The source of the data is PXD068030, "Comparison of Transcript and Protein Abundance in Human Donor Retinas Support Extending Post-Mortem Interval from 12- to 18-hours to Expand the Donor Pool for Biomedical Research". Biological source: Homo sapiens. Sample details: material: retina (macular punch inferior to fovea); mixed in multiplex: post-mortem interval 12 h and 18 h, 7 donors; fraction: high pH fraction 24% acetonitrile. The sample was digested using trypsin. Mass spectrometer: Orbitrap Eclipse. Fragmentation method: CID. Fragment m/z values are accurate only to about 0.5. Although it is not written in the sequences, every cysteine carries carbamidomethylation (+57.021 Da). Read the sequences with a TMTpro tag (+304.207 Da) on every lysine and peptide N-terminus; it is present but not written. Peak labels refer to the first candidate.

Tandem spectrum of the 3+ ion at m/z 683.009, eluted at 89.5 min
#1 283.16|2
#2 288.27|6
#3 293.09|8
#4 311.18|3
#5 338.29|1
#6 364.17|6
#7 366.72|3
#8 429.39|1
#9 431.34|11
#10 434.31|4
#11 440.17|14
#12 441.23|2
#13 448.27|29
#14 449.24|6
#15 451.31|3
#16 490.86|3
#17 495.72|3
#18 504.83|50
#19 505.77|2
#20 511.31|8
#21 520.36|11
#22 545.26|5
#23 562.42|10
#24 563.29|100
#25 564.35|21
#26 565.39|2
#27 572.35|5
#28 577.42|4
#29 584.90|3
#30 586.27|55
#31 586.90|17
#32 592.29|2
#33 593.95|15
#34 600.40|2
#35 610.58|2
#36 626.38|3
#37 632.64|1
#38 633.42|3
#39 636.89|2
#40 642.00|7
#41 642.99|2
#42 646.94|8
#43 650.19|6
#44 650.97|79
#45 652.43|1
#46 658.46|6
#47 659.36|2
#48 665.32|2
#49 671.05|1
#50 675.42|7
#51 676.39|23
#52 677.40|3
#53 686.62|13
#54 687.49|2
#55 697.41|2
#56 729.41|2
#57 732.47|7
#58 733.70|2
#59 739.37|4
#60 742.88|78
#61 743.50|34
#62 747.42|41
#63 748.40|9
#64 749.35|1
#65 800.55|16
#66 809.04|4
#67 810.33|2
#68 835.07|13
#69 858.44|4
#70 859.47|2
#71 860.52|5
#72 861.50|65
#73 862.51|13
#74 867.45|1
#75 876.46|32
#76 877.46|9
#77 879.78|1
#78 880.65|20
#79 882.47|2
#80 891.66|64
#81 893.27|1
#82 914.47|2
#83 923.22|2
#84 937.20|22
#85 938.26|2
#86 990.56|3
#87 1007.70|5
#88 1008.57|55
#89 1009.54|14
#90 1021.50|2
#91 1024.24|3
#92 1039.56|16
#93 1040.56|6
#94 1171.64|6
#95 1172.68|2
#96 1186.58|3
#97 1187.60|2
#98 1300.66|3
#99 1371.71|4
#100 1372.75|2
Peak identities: y2 +LR = 288.27, y3 +C = 448.27, y4 +D = 563.29, y5 +L = 676.39, y6 +A = 747.42, y7 +E = 876.46, y8 +Y = 1039.56, y8++ = 520.36, y9 +F = 1186.58, y9++ = 593.95, y12++ +LGE = 743.50, b1 +E = 434.31, b2 +Q = 562.42, b3 +L = 675.42, b4 +G = 732.47, b5 +E = 861.50, b6 +F = 1008.57, b6++ = 504.83, b7 +Y = 1171.64, b7++ = 586.27, b8 +E = 1300.66, b8++ = 650.97, b9 +A = 1371.71, b9++ = 686.62, b10++ +L = 742.88, b11++ +D = 800.55, b12++ +C = 880.65, b13++ +L = 937.20, y6-H2O = 729.41, y7-H2O = 858.44, y8-H2O++ = 511.31, y9-H2O++ = 584.90, b6-H2O = 990.56, b7-H2O++ = 577.42, y3-NH3 or b5++ = 431.34, y3 M+1 = 449.24, y4 M+1 = 564.35, y6 M+1 = 748.40, y7-H2O M+1 = 859.47, b5 M+1 = 862.51, y7 M+1 = 877.46, b6 M+1 = 1009.54, y8 M+1 = 1040.56, b7 M+1 = 1172.68, y9 M+1 = 1187.60
Sequences that fit: {"EQLGEFYEALDCLR": 0.99}
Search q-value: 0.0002; Protein match: Alpha-1-acid glycoprotein 1 (ORM1, P02763); Neutral mass: 2046.005 Da; Order not fixed by the main ion series: none